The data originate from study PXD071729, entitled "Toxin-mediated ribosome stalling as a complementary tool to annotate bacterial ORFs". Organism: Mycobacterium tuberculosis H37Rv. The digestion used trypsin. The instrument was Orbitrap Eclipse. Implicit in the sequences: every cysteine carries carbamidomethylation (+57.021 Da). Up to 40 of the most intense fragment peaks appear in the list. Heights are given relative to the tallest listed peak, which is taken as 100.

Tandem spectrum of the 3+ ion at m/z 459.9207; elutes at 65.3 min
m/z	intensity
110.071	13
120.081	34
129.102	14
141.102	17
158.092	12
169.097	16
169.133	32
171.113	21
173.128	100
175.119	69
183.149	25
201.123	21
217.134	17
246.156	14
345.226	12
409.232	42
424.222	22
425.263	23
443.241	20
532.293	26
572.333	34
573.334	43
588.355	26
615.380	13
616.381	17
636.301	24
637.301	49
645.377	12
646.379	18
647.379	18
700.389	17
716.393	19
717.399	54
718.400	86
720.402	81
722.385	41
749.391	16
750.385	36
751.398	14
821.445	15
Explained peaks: y1 +R at 175.119, y5 at 616.381, y1-NH3 at 158.092, immonium H at 110.071
What it could be:
  (pyro)-QALTDIHALKER | tentative
  RVADSVRTM(ox)GLR picked at isotope +1 | doubtful
Another sequence also explains some of the peaks.
Measured neutral mass: 1376.740 Da